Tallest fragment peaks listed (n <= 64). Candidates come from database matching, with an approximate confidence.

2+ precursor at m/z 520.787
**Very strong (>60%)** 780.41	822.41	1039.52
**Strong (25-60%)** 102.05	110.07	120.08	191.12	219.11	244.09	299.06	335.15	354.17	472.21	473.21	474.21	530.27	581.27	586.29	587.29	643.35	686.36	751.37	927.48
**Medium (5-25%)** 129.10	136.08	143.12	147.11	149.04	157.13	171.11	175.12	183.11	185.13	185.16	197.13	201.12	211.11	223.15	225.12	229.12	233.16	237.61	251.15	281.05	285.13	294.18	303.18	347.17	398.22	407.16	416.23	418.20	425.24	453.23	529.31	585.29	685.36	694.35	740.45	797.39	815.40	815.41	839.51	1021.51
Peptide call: IFHLNPSGR, probability 60%; IFHINPSGR, probability 40%
Observed mass: 1039.559 Da
Labelled peaks (top candidate):
  110.07 immonium H
  120.08 immonium F
  175.12 y1
  233.16 a2
  398.22 b3
  416.23 y4
  530.27 y5
  643.35 y6
  780.41 y7
  927.48 y8

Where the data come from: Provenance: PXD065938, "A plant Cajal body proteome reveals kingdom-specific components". The sample was prepared from Nicotiana benthamiana. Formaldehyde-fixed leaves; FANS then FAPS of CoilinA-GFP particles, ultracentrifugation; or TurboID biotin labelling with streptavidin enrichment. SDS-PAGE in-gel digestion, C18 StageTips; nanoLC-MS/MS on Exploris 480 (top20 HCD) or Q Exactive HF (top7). Recorded for this sample: material: leaf nuclear fractions and isolated Cajal bodies; extract: fluorescence-activated sorted nuclei and particles, crosslink reversed; method: label-free, Orbitrap Exploris 480, top20 HCD; pooled peak list. The protein sample was treated with trypsin for digestion. Note that fragments of known charge are reported as if singly charged.